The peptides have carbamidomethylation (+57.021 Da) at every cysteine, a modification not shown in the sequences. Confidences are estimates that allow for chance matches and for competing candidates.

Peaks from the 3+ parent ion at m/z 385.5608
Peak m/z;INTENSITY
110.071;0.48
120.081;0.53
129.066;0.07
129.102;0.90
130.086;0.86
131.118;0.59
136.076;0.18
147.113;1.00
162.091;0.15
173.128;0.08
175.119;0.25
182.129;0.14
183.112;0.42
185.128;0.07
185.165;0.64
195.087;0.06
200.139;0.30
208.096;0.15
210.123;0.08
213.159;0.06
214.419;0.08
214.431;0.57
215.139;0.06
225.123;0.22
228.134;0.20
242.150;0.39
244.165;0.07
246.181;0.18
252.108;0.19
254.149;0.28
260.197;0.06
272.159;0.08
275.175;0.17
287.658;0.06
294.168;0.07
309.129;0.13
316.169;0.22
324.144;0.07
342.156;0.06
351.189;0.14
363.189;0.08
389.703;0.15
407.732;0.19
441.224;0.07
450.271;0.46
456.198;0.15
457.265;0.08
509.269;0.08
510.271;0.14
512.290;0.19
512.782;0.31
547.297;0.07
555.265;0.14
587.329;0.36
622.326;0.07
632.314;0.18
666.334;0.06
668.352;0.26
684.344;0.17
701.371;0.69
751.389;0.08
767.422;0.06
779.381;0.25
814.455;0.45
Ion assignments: 110.071 imm(H); 120.081 imm(F); 129.102 y1-18; 130.086 y1-17; 147.113 y1; 185.165 int VI-28; 195.087 int HG; 200.139 int QV-28; 213.159 int VI; 225.123 b2-17; 228.134 int QV; 242.150 b2; 246.181 y2; 252.108 int NH; 294.168 y5^2; 309.129 int NHG; 342.156 int HGF; 351.189 y6^2; 407.732 y7^2; 441.224 int HGFV; 450.271 y4; 456.198 int NHGF; 457.265 y8^2; 512.782 y9-17^2; 587.329 y5; 684.344 y6-17; 701.371 y6; 814.455 y7
Best match: LQVINHGFVK
Estimated probability: 99%
Other candidates: n/a
Formula: C54H87N15O13
Calculated mass: 1153.6608 Da
Mass error: -0.2 ppm
Intensity explained: 62%
Bond coverage: 7 of 9
Observed mass: 1153.661 Da
Order not fixed by the main ion series: L1-Q2, G7-F8

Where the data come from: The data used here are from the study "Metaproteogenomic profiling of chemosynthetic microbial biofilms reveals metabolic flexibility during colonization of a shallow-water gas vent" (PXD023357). Proteolysis was carried out with trypsin.